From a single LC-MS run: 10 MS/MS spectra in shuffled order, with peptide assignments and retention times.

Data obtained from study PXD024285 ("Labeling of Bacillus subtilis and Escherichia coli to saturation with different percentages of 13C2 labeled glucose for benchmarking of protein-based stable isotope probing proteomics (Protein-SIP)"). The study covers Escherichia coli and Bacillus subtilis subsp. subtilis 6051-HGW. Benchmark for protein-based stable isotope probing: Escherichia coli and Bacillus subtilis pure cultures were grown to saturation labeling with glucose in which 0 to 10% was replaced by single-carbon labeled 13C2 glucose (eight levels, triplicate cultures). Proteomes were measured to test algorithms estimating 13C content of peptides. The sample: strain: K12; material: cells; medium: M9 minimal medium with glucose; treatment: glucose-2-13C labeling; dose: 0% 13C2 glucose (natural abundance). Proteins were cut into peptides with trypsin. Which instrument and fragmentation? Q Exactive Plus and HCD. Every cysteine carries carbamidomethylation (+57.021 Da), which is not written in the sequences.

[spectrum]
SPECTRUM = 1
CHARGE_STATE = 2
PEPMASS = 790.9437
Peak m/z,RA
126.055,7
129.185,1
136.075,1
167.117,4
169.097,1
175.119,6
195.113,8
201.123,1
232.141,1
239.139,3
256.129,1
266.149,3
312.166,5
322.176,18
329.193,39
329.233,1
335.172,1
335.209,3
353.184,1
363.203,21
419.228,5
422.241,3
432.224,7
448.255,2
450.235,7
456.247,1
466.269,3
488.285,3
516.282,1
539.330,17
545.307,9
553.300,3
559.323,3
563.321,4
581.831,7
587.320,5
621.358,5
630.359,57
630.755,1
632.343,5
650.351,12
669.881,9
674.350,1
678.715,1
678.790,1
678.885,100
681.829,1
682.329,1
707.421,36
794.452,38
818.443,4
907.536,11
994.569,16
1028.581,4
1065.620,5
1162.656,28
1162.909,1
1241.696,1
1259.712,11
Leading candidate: (pyro)-QLPPPASLSPAPLPGR
Confidence: confident
Fragment ions: 167.117: int PP-CO, 169.097: int PA, 175.119: y1, 195.113: int PP, 201.123: int SL, 232.141: y2, 256.129: int PAS, 266.149: int PPA, 312.166: y3-NH3, 322.176: b3, 329.193: y3, 353.184: int PPAS, 363.203: int PPPA, 419.228: b4, 450.235: int PPPAS, 456.247: int PASLS, 466.269: int PPASL, 488.285: a5, 516.282: b5, 539.330: y5, 553.300: int PPASLS, 559.323: a6, 563.321: int PPPASL, 581.831: y12++, 587.320: b6, 621.358: y13-H2O++, 630.359: y13++, 669.881: y14-H2O++, 674.350: b7, 678.885: y14++, 707.421: y7, 794.452: y8, 907.536: y9, 994.569: y10, 1162.656: y12, 1241.696: y13-H2O, 1259.712: y13
RT (min): 105.9

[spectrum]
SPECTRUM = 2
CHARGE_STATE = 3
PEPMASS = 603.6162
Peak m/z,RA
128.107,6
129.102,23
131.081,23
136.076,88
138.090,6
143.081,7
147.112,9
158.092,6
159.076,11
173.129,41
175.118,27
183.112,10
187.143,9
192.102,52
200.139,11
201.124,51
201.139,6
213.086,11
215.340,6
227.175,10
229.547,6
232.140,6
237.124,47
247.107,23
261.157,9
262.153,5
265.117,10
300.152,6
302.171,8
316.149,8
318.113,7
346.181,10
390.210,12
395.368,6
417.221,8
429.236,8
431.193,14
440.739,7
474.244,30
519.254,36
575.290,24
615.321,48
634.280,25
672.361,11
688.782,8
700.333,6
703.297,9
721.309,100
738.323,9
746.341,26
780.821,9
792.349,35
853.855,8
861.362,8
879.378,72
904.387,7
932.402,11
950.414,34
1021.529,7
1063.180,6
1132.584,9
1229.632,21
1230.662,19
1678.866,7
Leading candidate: VTDIMGEIASASDEQSR
Confidence: confident
Fragment ions: 131.081: int AS-CO, 158.092: y1-NH3, 159.076: int AS, 173.129: a2, 175.118: y1, 183.112: b2-H2O, 201.124: b2, 262.153: y2, 316.149: b3, 318.113: int MGE, 390.210: y3, 429.236: b4, 431.193: y8-H2O++, 519.254: y4, 634.280: y5, 703.297: y6-H2O, 721.309: y6, 746.341: b7, 792.349: y7, 861.362: y8-H2O, 879.378: y8, 932.402: y9-H2O, 950.414: y9
RT (min): 90.7

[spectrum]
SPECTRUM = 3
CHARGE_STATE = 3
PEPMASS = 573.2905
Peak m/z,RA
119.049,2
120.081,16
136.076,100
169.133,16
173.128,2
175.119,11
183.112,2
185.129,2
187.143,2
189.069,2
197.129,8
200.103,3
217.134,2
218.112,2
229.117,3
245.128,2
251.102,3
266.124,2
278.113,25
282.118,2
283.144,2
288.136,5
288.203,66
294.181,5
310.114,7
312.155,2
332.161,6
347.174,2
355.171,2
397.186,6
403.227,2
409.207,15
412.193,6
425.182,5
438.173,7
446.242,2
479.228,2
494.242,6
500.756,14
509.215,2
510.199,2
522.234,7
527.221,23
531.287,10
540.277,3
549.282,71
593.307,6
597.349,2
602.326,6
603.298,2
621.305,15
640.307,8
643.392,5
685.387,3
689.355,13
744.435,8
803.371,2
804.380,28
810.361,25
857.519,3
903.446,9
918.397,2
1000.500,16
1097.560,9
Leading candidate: GGYFPVPPVDSAQDIR
Confidence: confident
Fragment ions: 120.081: Imm-F, 136.076: Imm-Y, 169.133: int PV-CO, 175.119: y1, 197.129: int PV, 200.103: int AQ, 217.134: int FP-CO, 229.117: int DI, 245.128: int FP, 278.113: b3, 288.203: y2, 294.181: int PVP, 312.155: int PVD, 397.186: a4, 403.227: y3, 409.207: int PPVD, 425.182: b4, 494.242: a5, 500.756: y9++, 522.234: b5, 531.287: y4, 540.277: y10-H2O++, 549.282: y10++, 593.307: a6, 602.326: y5, 603.298: b6-H2O, 621.305: b6, 689.355: y6, 804.380: y7, 903.446: y8, 1000.500: y9, 1097.560: y10
RT (min): 93.1

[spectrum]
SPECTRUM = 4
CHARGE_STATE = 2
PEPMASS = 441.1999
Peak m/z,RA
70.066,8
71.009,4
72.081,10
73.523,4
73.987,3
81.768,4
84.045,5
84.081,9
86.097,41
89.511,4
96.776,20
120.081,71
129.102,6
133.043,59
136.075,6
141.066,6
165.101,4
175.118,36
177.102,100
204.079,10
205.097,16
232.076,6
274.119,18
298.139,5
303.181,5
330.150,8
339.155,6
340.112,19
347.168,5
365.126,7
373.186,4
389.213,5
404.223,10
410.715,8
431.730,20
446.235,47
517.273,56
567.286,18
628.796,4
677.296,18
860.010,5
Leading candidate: GFCAGVDR
Confidence: confident
Fragment ions: 72.081: Imm-V, 120.081: Imm-F, 133.043: Imm-C(cam), 175.118: y1, 177.102: a2, 204.079: int CA-CO, 205.097: b2, 232.076: int CA, 330.150: y6-H2O++, 339.155: y6++, 365.126: b3, 389.213: y3, 446.235: y4, 517.273: y5, 677.296: y6
RT (min): 51.2

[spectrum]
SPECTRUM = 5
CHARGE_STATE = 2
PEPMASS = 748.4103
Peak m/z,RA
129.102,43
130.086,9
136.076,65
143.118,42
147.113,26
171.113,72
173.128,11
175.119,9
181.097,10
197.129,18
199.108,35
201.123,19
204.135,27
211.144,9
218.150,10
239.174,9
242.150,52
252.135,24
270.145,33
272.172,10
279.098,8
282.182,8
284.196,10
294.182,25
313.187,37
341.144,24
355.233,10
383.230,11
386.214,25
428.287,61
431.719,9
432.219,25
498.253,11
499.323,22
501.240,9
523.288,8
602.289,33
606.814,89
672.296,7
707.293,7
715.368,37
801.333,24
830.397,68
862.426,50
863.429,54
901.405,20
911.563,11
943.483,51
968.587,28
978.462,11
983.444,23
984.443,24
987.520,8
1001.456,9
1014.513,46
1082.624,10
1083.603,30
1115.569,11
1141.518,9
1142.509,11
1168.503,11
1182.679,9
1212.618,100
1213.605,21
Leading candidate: GLLPTALDITDNPR
Confidence: confident
Fragment ions: 143.118: a2, 171.113: b2, 175.119: y1, 252.135: int PTA-H2O, 270.145: int PTA, 272.172: y2, 284.196: b3, 383.230: int LPTA, 386.214: y3, 498.253: int PTALD, 501.240: y4, 602.289: y5, 606.814: y11++, 715.368: y6, 830.397: y7, 943.483: y8, 1014.513: y9, 1115.569: y10, 1212.618: y11
RT (min): 114.0

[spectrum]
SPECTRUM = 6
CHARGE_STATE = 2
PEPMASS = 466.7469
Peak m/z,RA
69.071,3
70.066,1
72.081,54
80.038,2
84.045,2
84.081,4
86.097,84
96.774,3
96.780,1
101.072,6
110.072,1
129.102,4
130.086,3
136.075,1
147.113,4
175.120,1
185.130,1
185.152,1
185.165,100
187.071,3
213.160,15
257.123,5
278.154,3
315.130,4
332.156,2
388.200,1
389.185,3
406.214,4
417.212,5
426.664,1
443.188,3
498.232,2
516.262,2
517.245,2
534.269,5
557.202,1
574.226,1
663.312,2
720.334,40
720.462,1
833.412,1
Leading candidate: VIGEQQMK
Confidence: confident
Fragment ions: 72.081: Imm-V, 84.045: Imm-E-H2O, 84.081: Imm-K-NH3, 86.097: Imm-L/I, 101.072: Imm-Q, 129.102: y1-H2O, 130.086: y1-NH3, 147.113: y1, 185.165: a2, 187.071: int GE, 213.160: b2, 257.123: int QQ, 278.154: y2, 315.130: int GEQ, 332.156: y5++, 388.200: y3-H2O, 389.185: y3-NH3, 406.214: y3, 417.212: y7++, 443.188: int GEQQ, 516.262: y4-H2O, 517.245: y4-NH3, 534.269: y4, 663.312: y5, 720.334: y6, 833.412: y7
RT (min): 46.8

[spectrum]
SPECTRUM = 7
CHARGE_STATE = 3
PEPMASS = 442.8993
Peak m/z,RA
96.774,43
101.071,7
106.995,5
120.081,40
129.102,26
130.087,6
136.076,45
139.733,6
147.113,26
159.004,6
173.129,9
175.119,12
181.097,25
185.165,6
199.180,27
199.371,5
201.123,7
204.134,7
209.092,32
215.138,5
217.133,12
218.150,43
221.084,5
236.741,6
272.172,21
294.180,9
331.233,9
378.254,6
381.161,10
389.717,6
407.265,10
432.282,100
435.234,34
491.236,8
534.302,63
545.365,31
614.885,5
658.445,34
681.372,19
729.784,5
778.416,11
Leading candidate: YSIGQPFVYPR
Confidence: confident
Fragment ions: 101.071: Imm-Q, 120.081: Imm-F, 136.076: Imm-Y, 175.119: y1, 272.172: y2, 389.717: y6++, 435.234: y3, 534.302: y4, 681.372: y5
RT (min): 89.1

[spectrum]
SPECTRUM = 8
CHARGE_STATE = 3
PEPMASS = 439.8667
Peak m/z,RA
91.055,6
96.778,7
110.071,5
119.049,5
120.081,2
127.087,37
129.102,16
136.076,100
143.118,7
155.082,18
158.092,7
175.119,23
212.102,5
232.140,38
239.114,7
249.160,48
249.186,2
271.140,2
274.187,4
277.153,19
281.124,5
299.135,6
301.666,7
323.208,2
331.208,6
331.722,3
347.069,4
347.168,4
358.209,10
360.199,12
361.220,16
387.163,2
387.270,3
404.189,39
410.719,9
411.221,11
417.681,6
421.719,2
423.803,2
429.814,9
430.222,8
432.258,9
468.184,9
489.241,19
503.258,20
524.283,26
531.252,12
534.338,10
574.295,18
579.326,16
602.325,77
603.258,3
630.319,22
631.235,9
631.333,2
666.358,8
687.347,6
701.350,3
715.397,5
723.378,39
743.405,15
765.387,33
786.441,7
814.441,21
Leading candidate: THNDYYYSVR
Confidence: confident
Fragment ions: 110.071: Imm-H, 136.076: Imm-Y, 158.092: y1-NH3, 175.119: y1, 239.114: b2, 274.187: y2, 361.220: y3, 468.184: b4, 524.283: y4, 687.347: y5
Probable co-eluting peptide: IYLEQGR, charge 2, m/z 439.74; its peaks: 232.140: y2, 277.153: b2, 360.199: y3, 489.241: y4, 602.325: y5, 765.387: y6
RT (min): 54.6

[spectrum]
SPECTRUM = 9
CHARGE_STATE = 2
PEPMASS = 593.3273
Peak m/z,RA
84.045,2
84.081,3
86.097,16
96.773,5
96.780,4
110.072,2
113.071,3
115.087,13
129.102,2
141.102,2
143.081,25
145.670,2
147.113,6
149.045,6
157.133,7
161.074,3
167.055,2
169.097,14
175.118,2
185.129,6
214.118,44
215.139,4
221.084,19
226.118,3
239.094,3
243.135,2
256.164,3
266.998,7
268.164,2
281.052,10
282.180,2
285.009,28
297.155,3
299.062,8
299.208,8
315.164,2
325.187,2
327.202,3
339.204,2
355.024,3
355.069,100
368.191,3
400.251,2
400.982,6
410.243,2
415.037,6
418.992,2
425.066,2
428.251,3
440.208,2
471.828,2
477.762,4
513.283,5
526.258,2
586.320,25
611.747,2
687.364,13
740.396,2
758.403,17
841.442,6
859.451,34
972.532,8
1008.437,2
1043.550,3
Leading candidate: AAALTATPQVDK
Confidence: confident
Fragment ions: 84.045: Imm-Q-NH3, 84.081: Imm-K-NH3, 86.097: Imm-L/I, 115.087: a2, 129.102: y1-H2O, 143.081: b2, 147.113: y1, 157.133: int AL-CO, 185.129: int AL, 214.118: b3, 215.139: int LT, 226.118: int PQ, 256.164: int AAL, 299.208: a4, 325.187: int PQV, 327.202: b4, 410.243: b5-H2O, 428.251: b5, 477.762: y9-H2O++, 513.283: y10-H2O++, 586.320: y5, 687.364: y6, 740.396: y7-H2O, 758.403: y7, 841.442: y8-H2O, 859.451: y8, 972.532: y9
RT (min): 57.0

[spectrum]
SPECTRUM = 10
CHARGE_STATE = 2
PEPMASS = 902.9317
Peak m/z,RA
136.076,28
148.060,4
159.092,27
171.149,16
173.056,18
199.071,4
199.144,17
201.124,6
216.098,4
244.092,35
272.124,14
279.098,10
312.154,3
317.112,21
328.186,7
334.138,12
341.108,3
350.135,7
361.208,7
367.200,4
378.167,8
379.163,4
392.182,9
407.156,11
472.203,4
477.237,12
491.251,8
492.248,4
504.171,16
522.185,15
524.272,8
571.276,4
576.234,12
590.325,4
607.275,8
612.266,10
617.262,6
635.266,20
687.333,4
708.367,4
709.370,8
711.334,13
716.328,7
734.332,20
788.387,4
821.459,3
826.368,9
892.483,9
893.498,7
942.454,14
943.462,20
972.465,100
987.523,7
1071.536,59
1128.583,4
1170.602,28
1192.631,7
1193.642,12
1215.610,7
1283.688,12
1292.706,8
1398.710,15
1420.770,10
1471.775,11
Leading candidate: DGAYDLVVPSTYYVDK
Confidence: confident
Fragment ions: 136.076: Imm-Y, 171.149: int VV-CO, 173.056: b2, 199.144: int VV, 216.098: a3, 244.092: b3, 279.098: int YD, 328.186: int DLV, 350.135: int AYD, 361.208: y3, 378.167: int YVD, 379.163: a4, 392.182: int YDL, 407.156: b4, 491.251: int YDLV, 504.171: b5-H2O, 522.185: b5, 524.272: y4, 607.275: a6, 612.266: int PSTYY, 617.262: b6-H2O, 635.266: b6, 687.333: y5, 711.334: int PSTYYV, 716.328: b7-H2O, 734.332: b7, 788.387: y6, 972.465: y8, 1071.536: y9, 1170.602: y10, 1283.688: y11, 1398.710: y12
RT (min): 101.0